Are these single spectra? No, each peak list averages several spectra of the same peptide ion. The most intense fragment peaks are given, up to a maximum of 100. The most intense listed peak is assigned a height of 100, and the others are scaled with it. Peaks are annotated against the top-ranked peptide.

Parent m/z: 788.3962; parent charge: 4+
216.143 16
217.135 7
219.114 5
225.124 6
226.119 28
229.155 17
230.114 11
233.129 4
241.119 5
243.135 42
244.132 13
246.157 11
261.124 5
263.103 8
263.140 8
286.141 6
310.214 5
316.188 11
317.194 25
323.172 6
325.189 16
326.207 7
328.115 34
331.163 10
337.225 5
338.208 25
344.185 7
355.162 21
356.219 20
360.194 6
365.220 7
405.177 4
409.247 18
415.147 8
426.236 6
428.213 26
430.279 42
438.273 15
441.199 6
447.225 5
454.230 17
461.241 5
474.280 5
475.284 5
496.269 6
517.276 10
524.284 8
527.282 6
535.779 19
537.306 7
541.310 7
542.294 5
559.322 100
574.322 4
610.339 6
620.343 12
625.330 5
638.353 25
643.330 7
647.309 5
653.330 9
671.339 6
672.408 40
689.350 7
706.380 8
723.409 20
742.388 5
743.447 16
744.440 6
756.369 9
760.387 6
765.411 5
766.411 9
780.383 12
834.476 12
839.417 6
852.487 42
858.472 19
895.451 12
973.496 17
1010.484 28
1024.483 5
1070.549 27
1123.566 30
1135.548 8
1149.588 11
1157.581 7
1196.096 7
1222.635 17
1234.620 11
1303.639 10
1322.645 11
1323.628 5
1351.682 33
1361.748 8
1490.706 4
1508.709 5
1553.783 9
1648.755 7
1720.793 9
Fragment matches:
m/z 559.322: y5
m/z 243.135: b2
m/z 430.279: y4
m/z 672.408: y6
m/z 328.115: PDD internal
m/z 1070.549: y10
m/z 317.194: y3
m/z 338.208: b3-H2O
m/z 356.219: b3
m/z 858.472: y8
m/z 535.779: y10++
m/z 409.247: b4-H2O
m/z 973.496: y9
m/z 743.447: y7
m/z 246.157: y2
m/z 1553.783: y15
m/z 263.103: FD internal
m/z 415.147: SPDD internal
m/z 689.350: b6
m/z 541.310: y5-H2O
m/z 1196.096: y22++
m/z 1157.581: y11
m/z 441.199: PDLD internal
m/z 760.387: b7
m/z 225.124: b2-H2O
m/z 744.440: y7 iso1
m/z 671.339: b6-H2O
m/z 447.225: LAFD internal
m/z 219.114: AF internal
m/z 742.388: b7-H2O
m/z 542.294: y5-NH3
m/z 574.322: b5
m/z 405.177: AFDA internal
Leading candidate: ELLAFDAPDLDLFHPAEVSPDDAIELAAR (very strong)
Chemical formula: C142H216N34O47; Monoisotopic mass: 3149.5557 Da; Backbone bonds with an ion: 16 of 28; Order not fixed by the main ion series: E1-L2, A4-F5, P8-H14, P15-V18, A28-R29

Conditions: The analysed material came from Escherichia coli. The fragments were produced by HCD.